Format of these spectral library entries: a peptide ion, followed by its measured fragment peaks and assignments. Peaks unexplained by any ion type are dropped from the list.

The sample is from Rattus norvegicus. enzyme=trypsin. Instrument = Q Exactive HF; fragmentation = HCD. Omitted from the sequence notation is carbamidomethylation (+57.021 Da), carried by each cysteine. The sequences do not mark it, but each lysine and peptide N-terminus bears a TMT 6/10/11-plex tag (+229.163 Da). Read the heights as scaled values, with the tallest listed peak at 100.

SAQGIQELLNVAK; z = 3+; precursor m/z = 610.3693
mass=101.072, height=17.5 = immonium Q
mass=102.056, height=17.3 = immonium E
mass=230.170, height=47.1 = tag ion
mass=376.276, height=92.5 = y(1)
mass=447.314, height=100.0 = y(2)
mass=516.300, height=10.1 = b(3)
mass=546.385, height=21.2 = y(3)
mass=573.319, height=36.4 = b(4)
mass=643.404, height=8.5 = y(4)-NH3
mass=658.408, height=10.5 = a(5)
mass=660.426, height=54.4 = y(4)
mass=686.404, height=59.3 = b(5)
mass=773.514, height=17.0 = y(5)
mass=814.465, height=14.7 = b(6)
mass=943.504, height=47.9 = b(7)
mass=1056.600, height=13.9 = b(8)
Estimated confidence: near certain

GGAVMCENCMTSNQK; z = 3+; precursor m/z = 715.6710
mass=102.056, height=3.7 = immonium E
mass=104.053, height=7.5 = immonium M
mass=133.043, height=11.3 = immonium C(cam)
mass=230.171, height=20.0 = tag ion
mass=275.082, height=2.6 = internal NC
mass=290.081, height=2.7 = internal CE
mass=292.079, height=2.6 = internal MC
mass=376.277, height=21.5 = y(1)
mass=404.127, height=3.2 = internal CEN
mass=415.251, height=7.7 = b(3)
mass=486.324, height=2.5 = y(2)-H2O
mass=504.337, height=10.2 = y(2)
mass=514.319, height=24.5 = b(4)
mass=618.379, height=12.7 = y(3)
mass=645.361, height=25.5 = b(5)
mass=688.385, height=100.0 = y(4)-NH3
mass=705.412, height=17.5 = y(4)
mass=805.388, height=9.8 = b(6)
mass=806.462, height=18.4 = y(5)
mass=934.436, height=8.9 = b(7)
mass=937.495, height=7.6 = y(6)
mass=1048.474, height=7.6 = b(8)
mass=1097.531, height=3.3 = y(7)
mass=1208.506, height=3.5 = b(9)
Estimated confidence: near certain

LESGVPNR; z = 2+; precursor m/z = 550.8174
mass=112.087, height=15.4 = immonium R-NH3
mass=158.094, height=17.9 = y(1)-NH3
mass=175.119, height=89.9 = y(1)
mass=230.170, height=100.0 = tag ion
mass=272.138, height=11.2 = y(2)-NH3
mass=315.261, height=7.2 = a(1)
mass=343.256, height=12.0 = b(1)
mass=369.189, height=39.9 = y(3)-NH3
mass=386.217, height=15.4 = y(3)
mass=472.299, height=12.7 = b(2)
mass=542.307, height=26.7 = y(5)
mass=616.350, height=27.0 = b(4)
mass=629.342, height=21.2 = y(6)
mass=687.428, height=24.2 = a(5)
mass=715.421, height=82.5 = b(5)
mass=758.383, height=17.8 = y(7)
Estimated confidence: near certain

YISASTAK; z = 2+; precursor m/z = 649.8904
mass=136.076, height=3.0 = immonium Y
mass=230.171, height=42.3 = tag ion
mass=345.199, height=2.5 = y(5)-NH3^2
mass=365.240, height=3.2 = a(1)
mass=376.276, height=29.5 = y(1)
mass=393.233, height=14.1 = b(1)
mass=447.311, height=4.9 = y(2)
mass=478.326, height=2.5 = a(2)
mass=506.318, height=6.2 = b(2)
mass=548.361, height=3.5 = y(3)
mass=593.355, height=4.6 = b(3)
mass=618.377, height=100.0 = y(4)-NH3
mass=635.399, height=4.7 = y(4)
mass=640.880, height=7.1 = p-H2O^2
mass=664.392, height=3.5 = b(4)
mass=706.436, height=3.7 = y(5)
mass=751.422, height=4.0 = b(5)
mass=793.460, height=12.5 = y(6)
mass=906.546, height=8.5 = y(7)
mass=923.516, height=3.0 = b(7)
Estimated confidence: near certain